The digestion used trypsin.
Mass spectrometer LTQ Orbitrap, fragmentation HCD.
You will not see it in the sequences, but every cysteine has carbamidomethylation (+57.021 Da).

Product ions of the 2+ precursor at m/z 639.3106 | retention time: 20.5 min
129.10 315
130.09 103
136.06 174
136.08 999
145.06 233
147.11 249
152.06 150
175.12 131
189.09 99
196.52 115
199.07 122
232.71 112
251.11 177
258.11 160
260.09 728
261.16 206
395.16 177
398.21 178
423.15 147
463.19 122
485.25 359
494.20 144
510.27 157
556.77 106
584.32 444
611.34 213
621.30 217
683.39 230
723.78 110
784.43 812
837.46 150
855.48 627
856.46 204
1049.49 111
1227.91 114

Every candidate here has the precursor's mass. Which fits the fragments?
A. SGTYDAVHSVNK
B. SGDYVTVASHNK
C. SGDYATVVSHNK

Answer: C
Matched b and y ion counts: 5 for A, 8 for B and 12 for C.

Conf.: high, 99%
Annotation:
129.10 → y1-H2O
130.09 → y1-NH3
136.08 → imm. Y
145.06 → b2
147.11 → y1
260.09 → b3
261.16 → y2
395.16 → a4
398.21 → y3
423.15 → b4
485.25 → y4
494.20 → b5
584.32 → y5
683.39 → y6
784.43 → y7
837.46 → y8-H2O
855.48 → y8